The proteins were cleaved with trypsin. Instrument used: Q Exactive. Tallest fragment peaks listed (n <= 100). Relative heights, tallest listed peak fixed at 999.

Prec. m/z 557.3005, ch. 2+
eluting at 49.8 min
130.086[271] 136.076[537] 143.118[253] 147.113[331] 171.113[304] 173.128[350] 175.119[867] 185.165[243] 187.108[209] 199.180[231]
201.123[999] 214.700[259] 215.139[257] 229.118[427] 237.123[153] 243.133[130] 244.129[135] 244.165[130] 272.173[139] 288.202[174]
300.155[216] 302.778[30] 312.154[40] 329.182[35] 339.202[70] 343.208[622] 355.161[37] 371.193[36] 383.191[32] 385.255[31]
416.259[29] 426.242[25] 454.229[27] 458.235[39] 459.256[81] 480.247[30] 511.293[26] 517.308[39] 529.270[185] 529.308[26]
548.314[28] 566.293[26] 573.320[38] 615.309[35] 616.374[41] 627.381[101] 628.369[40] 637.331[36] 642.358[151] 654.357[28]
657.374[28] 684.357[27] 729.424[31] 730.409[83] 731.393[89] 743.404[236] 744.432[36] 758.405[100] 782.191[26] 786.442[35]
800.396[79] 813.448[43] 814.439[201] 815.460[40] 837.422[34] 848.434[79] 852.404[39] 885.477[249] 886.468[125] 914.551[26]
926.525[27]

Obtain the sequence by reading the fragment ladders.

Precursor m/z = 557.3005, charge = 2+, neutral mass = 1112.586 Da.

Start at 19.018 (water plus a proton) and follow the y series from the C-terminus:
y1 175.119: +156.101 = R
y3 343.208: +168.089 = a mass that would fit A + P
y4 458.235: +115.027 = D
y5 529.270: +71.035 = A
y6 642.358: +113.088 = L/I
y7 743.404: +101.046 = T
y8 814.439: +71.035 = A
y9 885.477: +71.038 = A
Gap between the last y ion and the whole peptide (MH+): 228.12 = a mass that would fit D + L/I, or E + V

b-ion series, N-terminus onward, starting at 1.007 (a proton):
b2 229.118: +228.111 = a mass that would fit D + L/I, or E + V, or M + P
b3 300.155: +71.037 = A
b4 371.193: +71.038 = A

Combined: <gap 228.111>AATLAD<gap 168.089>R. These steps give only the mass of each gap. L = Leu or Ile.

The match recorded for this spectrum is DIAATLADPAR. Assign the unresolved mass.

Gap 228.111 -> DI (228.111)
Gap 168.089 -> PA (168.090)
Total: 1112.583 Da calculated, 1112.586 Da from the precursor.

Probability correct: 99%
Annotation: y1 (175.119), y3 (343.208), y4 (458.235), y5 (529.270), y6 (642.358), y7 (743.404), y8 (814.439), y9 (885.477), b2 (229.118), b3 (300.155), b4 (371.193), b5-H2O (454.229), a2 (201.123), TL internal (215.139), AAT internal (244.129), ADPA internal (355.161)